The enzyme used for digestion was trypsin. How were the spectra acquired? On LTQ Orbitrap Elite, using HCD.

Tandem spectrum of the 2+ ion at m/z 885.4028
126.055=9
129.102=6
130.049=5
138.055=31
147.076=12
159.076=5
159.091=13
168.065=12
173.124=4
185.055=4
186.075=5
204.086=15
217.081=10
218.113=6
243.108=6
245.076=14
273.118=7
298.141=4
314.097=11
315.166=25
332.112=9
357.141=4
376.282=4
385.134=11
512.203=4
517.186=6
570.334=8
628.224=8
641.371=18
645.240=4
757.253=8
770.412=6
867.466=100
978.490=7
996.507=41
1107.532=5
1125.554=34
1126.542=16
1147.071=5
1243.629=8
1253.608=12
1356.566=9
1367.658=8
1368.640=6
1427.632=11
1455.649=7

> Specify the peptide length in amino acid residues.
Length: 16 residues.

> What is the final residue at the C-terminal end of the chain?
Q = glutamine.

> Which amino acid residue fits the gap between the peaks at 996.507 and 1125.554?
The observed gap, 129.047, agrees with the residue mass of glutamate (E), 129.043.

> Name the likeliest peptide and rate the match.
DESANQEEPEARVPAQ, confident

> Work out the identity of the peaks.
147.076 y1, 218.113 y2, 315.166 y3, 570.334 y5, 641.371 y6, 770.412 y7, 867.466 y8, 996.507 y9, 1125.554 y10, 1253.608 y11, 1367.658 y12, 245.076 b2, 332.112 b3, 517.186 b5, 645.240 b6, 1356.566 b12, 130.049 y1-NH3, 298.141 y3-NH3, 978.490 y9-H2O, 1107.532 y10-H2O, 314.097 b3-H2O, 385.134 b4-H2O, 628.224 b6-NH3, 757.253 b7-NH3, 217.081 a2, 159.076 internal SA, 243.108 internal NQ, 273.118 internal SAN

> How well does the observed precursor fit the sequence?
Taking 885.4005 as the calculated m/z, the error equals +2.6 ppm.